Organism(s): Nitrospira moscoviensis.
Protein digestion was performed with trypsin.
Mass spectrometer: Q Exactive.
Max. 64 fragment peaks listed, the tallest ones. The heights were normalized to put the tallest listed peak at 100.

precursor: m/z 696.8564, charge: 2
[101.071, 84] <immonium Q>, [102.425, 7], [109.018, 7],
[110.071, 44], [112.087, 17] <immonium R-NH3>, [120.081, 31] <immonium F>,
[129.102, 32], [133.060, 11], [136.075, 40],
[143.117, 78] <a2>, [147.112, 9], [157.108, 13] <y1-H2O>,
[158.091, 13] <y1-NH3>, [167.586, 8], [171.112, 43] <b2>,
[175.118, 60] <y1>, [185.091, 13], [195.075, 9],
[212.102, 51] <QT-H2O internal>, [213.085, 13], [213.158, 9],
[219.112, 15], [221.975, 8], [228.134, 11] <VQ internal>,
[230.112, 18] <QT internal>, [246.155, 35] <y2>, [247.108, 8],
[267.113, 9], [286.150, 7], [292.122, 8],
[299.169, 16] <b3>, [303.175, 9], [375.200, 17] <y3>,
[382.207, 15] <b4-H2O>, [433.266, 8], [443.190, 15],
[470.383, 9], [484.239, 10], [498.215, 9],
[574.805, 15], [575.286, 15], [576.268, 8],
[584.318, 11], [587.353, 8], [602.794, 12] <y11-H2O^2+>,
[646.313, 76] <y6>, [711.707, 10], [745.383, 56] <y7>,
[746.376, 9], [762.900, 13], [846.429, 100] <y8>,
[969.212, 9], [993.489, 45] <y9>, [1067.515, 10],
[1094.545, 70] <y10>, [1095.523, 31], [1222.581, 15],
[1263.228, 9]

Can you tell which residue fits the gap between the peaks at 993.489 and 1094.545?
The gap equals 101.056 and corresponds to threonine (T), which has a residue mass of 101.048.

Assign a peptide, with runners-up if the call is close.
AVQTFTVAAEEAR
Match confidence: very high, 99%

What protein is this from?
NAD-dependent aldehyde dehydrogenase (NITMOv2_4299, A0A0K2GIB6), residues 104 to 116.